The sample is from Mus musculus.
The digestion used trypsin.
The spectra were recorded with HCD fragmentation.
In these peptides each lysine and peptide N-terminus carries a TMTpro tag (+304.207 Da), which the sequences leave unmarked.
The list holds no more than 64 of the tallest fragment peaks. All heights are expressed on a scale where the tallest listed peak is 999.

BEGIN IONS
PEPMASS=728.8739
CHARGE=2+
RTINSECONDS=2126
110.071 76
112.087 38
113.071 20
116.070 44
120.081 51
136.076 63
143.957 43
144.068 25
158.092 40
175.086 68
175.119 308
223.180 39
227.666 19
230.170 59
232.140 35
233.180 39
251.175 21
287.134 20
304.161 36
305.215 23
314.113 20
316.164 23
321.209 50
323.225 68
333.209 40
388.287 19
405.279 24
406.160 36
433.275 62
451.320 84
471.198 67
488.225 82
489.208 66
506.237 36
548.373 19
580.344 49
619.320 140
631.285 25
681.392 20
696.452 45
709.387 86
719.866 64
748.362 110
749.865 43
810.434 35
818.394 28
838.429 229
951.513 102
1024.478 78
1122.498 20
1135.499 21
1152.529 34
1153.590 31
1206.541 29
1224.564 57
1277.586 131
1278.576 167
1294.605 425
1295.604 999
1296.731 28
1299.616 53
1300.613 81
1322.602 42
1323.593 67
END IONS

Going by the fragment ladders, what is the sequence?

Converting the precursor at m/z 728.8739 (2+) to neutral mass gives 1455.733 Da.

The y-ion series, read from the C-terminus, with a start of 19.018 (water plus a proton):
y1 175.119: +156.101 = R
y2 304.161: +129.042 = E
y ion 506.237: +202.076 = tentatively A + M, or C + V, or D + S, or T + T, order unknown
y ion 619.320: +113.083 = L/I
y ion 748.362: +129.042 = E
y ion 1024.478: +276.116 = tentatively E + F, order unknown
From: last y ion; to: whole peptide (MH+); difference: 432.26 = Q with the terminal +304.21

b series from the N-terminal end, starting value H+ (1.007):
b1 433.275: +432.268 = Q with the terminal +304.21
b2 580.344: +147.069 = F
b3 709.387: +129.043 = E
b4 838.429: +129.042 = E
b5 951.513: +113.084 = L/I
b ion 1153.590: +202.077 = tentatively A + M, or C + V, or D + S, or T + T, order unknown
Going from the last b ion to the whole peptide (MH+ minus water): 285.14 = tentatively E + R, or V + W, order unknown

Result: QFEEL[gap 202.077]ER, incomplete where a mass is shown. Mass does not tell L from I, so L stands for either.

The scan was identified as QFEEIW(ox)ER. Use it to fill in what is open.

The gap of 202.077 is W(ox), calculated 202.074.
Peptide mass: 1455.732 Da (calculated).

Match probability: 0.90
Peak assignments: 175.119 = y1, 304.161 = y2, 506.237 = y3, 619.320 = y4, 748.362 = y5, 1024.478 = y7, 433.275 = b1, 580.344 = b2, 709.387 = b3, 838.429 = b4, 951.513 = b5, 1153.590 = b6, 158.092 = y1-NH3, 287.134 = y2-NH3, 488.225 = y3-H2O, 489.208 = y3-NH3, 405.279 = a1, 681.392 = a3, 810.434 = a4, 719.866 = prec-H2O++, 406.160 = int(FEE), 112.087 = immonium R-NH3, 120.081 = immonium F, 305.215 = intact tag